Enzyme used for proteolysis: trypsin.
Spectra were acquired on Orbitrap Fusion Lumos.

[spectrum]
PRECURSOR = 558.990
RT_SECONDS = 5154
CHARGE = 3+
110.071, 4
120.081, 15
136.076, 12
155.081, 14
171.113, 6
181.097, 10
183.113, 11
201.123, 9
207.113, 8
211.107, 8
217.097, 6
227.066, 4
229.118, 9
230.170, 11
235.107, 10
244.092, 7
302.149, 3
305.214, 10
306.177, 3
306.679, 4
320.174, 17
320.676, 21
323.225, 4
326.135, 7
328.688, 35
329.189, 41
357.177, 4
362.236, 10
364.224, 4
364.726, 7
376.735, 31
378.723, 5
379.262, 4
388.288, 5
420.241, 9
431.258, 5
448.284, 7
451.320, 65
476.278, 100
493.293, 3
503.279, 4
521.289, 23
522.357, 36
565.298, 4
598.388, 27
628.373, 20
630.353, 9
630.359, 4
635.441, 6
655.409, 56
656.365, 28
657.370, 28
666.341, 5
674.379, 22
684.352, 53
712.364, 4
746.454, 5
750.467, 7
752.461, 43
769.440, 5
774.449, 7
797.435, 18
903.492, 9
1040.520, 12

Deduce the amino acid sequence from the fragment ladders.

The precursor's neutral mass is 1673.948 Da, given m/z 558.990 and charge 3+.

From a start of water plus a proton (19.018), the y ions read from the C-terminal end:
y1 451.320: +432.302 = K(+304.21)
y2 522.357: +71.037 = A
y3 635.441: +113.084 = L/I
y4 750.467: +115.026 = D
MH+ - last y ion: 924.49 = a gap (residues unknown)

With a proton (1.007) as the starting point, the b ladder from the N-terminus reads:
b1 420.241: +419.234 = D with the terminal +304.21
b2 521.289: +101.048 = T
b3 684.352: +163.063 = Y
b4 797.435: +113.083 = L/I
b6 1040.520: +243.085 = a gap, perhaps D + Q, or E + N, or G + W
What is left from the last b ion to MH+ less water: 616.42 = a gap (residues unknown)

Given the precursor mass, the b ion at 797.435 and the y ion at 750.467 break bonds that are 128.06 apart: Q

The match is (tmtpro)-DTYLQDLAK(tmtpro) (calculated mass 1673.949 Da). Note that the steps do not separate L from I.

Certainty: 99%
Explained peaks: 451.320 = y1 | 522.357 = y2 | 635.441 = y3 | 750.467 = y4 | 420.241 = b1 | 521.289 = b2 | 684.352 = b3 | 797.435 = b4 | 1040.520 = b6 | 503.279 = b2-H2O | 666.341 = b3-H2O | 493.293 = a2 | 769.440 = a4 | 357.177 = internal LQD | 136.076 = imm Y | 305.214 = intact tag